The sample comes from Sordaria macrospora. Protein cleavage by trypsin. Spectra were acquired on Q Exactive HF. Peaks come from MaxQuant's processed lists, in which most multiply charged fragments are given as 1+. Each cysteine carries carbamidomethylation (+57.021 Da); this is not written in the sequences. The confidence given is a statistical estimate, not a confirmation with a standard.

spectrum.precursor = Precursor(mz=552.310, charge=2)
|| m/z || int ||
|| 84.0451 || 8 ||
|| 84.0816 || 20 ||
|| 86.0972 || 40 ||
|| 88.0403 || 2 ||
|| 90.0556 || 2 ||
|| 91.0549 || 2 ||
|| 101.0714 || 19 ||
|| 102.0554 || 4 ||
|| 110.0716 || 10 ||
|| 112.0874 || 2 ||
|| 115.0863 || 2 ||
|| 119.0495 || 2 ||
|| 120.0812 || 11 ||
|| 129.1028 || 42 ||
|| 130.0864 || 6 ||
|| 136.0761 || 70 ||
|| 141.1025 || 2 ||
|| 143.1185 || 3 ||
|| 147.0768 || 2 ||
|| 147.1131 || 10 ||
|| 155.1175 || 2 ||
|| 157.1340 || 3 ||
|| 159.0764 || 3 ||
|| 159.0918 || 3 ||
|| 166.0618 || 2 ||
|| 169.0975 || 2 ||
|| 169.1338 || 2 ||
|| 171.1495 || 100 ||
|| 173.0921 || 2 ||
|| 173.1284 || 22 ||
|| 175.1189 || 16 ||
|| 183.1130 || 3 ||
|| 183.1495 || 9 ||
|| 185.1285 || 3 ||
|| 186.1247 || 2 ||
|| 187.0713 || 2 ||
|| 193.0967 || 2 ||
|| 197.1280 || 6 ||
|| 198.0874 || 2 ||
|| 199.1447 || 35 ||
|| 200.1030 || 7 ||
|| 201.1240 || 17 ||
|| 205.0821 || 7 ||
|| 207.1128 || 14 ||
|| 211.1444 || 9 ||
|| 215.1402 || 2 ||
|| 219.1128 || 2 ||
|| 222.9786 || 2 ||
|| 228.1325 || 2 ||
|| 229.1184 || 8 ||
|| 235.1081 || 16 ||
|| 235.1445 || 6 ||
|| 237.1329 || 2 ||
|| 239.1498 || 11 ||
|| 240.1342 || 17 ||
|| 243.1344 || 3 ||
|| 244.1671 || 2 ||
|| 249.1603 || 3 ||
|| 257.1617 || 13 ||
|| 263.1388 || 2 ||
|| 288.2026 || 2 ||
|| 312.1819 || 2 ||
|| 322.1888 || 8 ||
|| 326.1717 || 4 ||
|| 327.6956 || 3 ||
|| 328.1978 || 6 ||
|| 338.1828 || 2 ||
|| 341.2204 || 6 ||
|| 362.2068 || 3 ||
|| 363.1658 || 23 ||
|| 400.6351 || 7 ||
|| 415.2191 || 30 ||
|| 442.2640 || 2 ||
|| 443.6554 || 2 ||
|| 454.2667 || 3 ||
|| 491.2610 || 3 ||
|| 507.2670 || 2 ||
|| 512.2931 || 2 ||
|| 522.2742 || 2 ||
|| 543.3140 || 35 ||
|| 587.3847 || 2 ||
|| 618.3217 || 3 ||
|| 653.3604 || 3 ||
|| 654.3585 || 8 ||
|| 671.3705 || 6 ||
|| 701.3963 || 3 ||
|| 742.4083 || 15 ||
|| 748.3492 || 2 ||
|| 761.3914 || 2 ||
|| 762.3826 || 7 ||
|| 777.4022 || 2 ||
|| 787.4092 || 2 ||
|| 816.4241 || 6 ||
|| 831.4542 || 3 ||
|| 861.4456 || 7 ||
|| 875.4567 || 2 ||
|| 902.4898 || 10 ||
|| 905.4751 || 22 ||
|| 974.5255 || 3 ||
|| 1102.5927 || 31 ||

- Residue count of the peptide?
  Number of residues: 10.

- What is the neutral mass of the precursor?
  In daltons, 1102.605, from (m/z − 1.00728) × 2.

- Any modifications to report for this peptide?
  None to report.

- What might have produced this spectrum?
  VVYAQKPLDA (0.99)

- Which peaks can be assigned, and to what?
  imm Q-NH3 84.0451, imm K-NH3 84.0816, imm L/I 86.0972, imm D 88.0403, y_1 90.0556, imm Q 101.0714, imm Y 136.0761, a_2 171.1495, int. PL-CO 183.1495, y_2-H2O 187.0713, b_2 199.1447, int. AQ 200.1030, int. LD-CO 201.1240, y_2 205.0821, int. YA-CO 207.1128, int. PL 211.1444, int. LD 229.1184, int. YA 235.1081, int. VY-CO 235.1445, int. QK 257.1617, int. VY 263.1388, int. PLD 326.1717, int. AQK 328.1978, b_3 362.2068, int. YAQ 363.1658, y_4 415.2191, int. KPLD 454.2667, int. YAQK 491.2610, y_5 543.3140, y_6-H2O 653.3604, y_6 671.3705, y_7 742.4083, y_8 905.4751

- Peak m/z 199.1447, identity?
  At m/z 199.1447: b_2, corresponding to the first 2 residues (VV), charge 1+.